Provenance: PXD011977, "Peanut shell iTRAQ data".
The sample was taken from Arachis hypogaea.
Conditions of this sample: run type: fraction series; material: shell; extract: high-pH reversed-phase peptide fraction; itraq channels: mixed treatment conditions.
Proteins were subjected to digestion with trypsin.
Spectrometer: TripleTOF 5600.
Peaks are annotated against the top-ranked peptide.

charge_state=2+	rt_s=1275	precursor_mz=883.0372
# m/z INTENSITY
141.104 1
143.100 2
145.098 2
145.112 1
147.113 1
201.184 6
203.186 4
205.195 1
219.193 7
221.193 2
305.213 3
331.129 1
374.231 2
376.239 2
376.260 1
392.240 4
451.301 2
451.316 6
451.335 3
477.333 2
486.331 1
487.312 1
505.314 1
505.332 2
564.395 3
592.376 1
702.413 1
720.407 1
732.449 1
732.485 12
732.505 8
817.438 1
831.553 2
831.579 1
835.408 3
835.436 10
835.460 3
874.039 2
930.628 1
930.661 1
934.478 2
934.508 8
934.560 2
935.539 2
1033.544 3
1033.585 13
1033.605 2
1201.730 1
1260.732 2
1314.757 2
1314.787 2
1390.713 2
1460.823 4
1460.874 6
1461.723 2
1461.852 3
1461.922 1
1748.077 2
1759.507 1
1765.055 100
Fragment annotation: 451.32 y1, 564.40 y2, 732.49 y4, 831.55 y5, 930.63 y6, 1260.73 y9, 392.24 b1, 505.33 b2, 720.41 b4, 835.44 b5, 934.51 b6, 1033.59 b7, 1314.76 b10, 487.31 b2-18, 702.41 b4-18, 817.44 b5-18, 477.33 a2, 874.04 parent-18(2+), 1765.06 parent
Leading candidate: [iTRAQ8plex]-SLSQDVVPALK[iTRAQ8plex]
Confidence: 0.99
Elemental formula: C65[13C]14H137N19[15N]2O23; Calculated mass: 1764.0607 Da; Error: -0.5 ppm; Bond coverage: 8 of 10; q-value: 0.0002; Taxon: Arachis hypogaea; Neutral mass: 1764.060 Da